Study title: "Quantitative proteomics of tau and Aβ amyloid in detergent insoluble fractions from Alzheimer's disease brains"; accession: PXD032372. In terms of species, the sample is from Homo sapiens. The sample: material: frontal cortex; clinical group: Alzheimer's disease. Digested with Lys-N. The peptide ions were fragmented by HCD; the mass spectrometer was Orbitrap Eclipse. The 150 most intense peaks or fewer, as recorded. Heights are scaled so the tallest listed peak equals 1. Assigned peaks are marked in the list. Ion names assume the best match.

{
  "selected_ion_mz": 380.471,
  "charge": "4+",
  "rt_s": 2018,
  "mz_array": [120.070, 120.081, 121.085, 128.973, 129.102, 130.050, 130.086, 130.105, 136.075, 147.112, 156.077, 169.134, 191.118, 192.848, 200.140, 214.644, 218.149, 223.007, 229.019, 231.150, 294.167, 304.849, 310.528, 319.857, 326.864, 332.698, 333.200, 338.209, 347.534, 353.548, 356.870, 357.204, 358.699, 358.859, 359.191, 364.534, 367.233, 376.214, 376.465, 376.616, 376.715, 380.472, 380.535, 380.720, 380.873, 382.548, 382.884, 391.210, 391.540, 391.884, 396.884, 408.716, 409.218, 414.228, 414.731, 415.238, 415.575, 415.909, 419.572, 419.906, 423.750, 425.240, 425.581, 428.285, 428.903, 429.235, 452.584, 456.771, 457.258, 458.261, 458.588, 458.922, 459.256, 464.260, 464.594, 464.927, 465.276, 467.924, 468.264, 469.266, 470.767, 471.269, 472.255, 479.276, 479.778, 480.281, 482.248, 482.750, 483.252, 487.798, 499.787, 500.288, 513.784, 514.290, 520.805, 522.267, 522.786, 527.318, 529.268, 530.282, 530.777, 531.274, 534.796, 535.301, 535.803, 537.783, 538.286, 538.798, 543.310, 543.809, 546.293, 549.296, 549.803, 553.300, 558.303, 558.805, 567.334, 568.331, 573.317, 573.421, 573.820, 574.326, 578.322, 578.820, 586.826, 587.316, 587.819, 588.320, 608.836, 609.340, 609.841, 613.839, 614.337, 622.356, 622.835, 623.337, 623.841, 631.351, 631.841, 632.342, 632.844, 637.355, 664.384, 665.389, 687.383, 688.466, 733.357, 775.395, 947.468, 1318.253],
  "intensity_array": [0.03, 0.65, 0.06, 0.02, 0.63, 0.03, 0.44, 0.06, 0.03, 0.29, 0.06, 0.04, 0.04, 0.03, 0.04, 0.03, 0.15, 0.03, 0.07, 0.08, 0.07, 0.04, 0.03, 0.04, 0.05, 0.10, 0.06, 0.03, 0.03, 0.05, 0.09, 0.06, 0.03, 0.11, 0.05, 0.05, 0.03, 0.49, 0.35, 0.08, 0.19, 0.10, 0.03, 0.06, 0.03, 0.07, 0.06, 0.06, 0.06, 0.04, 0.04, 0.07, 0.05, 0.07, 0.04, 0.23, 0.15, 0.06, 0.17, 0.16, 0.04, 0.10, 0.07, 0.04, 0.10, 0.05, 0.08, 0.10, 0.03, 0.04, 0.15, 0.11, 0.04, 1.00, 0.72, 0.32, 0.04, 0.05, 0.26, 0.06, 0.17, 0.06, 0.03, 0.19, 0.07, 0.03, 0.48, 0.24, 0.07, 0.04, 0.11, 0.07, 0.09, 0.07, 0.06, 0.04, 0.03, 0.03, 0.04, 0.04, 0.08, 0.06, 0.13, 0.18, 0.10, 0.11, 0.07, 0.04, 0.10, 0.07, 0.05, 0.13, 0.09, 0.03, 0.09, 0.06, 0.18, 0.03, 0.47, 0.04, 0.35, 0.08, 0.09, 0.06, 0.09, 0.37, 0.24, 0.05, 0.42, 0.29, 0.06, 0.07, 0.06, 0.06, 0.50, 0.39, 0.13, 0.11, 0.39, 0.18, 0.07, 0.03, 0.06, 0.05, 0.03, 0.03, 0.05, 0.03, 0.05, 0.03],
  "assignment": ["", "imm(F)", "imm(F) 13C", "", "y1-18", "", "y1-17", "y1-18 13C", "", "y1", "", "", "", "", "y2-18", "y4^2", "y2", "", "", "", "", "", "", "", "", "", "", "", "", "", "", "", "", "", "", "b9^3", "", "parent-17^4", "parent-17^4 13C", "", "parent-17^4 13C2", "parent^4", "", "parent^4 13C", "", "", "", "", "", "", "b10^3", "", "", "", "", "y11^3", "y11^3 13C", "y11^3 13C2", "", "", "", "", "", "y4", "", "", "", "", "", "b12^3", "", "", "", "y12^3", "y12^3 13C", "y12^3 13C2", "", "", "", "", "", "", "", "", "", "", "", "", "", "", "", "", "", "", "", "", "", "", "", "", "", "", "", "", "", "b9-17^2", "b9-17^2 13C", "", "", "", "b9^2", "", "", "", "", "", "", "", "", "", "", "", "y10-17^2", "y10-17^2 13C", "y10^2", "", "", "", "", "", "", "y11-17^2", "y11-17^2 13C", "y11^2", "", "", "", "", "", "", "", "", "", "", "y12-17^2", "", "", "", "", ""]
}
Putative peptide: KFAGRNFRNPLAK, probability 0.99
PTMs: none | Calculated mass: 1517.8579 Da | Intensity explained: 38% | Bond coverage: 7 of 12 | From protein: Alpha-enolase (ENO1, P06733) | Species: Homo sapiens | Observed mass: 1517.855 Da | Stretches of unproven order: G4-N9